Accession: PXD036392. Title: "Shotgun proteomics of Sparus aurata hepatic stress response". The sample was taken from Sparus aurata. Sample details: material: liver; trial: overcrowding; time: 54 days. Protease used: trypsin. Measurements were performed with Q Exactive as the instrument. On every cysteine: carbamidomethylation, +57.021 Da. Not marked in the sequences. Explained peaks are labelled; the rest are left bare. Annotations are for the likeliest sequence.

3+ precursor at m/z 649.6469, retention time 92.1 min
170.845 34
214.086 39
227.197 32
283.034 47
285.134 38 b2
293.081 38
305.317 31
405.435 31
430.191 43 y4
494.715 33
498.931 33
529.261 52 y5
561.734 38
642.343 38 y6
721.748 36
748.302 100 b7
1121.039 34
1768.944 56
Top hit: HFSGFGDISTNAAIVAN(-17.03)DK - about even, 40%